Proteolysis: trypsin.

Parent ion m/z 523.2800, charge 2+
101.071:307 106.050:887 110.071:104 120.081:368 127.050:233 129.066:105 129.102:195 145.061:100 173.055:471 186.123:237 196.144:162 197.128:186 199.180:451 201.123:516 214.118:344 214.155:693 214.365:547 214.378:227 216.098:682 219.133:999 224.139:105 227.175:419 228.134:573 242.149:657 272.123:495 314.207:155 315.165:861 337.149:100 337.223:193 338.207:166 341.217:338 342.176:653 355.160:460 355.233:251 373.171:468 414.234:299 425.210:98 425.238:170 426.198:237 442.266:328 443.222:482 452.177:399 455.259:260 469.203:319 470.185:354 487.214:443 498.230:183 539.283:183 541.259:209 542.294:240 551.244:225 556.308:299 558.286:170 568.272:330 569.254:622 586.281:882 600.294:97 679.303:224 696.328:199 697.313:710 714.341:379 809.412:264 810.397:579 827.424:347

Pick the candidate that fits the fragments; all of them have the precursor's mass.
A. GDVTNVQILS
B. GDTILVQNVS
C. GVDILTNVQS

Pick A, GDVTNVQILS. Totals of matched b and y ions: 9 for A, 2 for B and 2 for C.

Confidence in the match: almost certain, 99%
Annotated peaks: y1 106.050; y2 219.133; b2 173.055; b3 272.123; b4 373.171; b5 487.214; b6 586.281; b7 714.341; b8 827.424; y2-H2O 201.123; y3-H2O 314.207; y4-H2O 442.266; b4-H2O 355.160; b5-H2O 469.203; b5-NH3 470.185; b6-H2O 568.272; b6-NH3 569.254; b7-H2O 696.328; b7-NH3 697.313; b8-H2O 809.412; b8-NH3 810.397; a2 145.061; a6 558.286; NV-CO internal 186.123; IL-CO internal 199.180; NV internal 214.118; QI-CO internal 214.155; TN internal 216.098; IL internal 227.175; VQ internal 228.134; QI internal 242.149; VTN internal 315.165; VQI internal 341.217; NVQ internal 342.176; QIL internal 355.233; VTNV internal 414.234; TNVQ internal 443.222; NVQI internal 455.259; immonium Q 101.071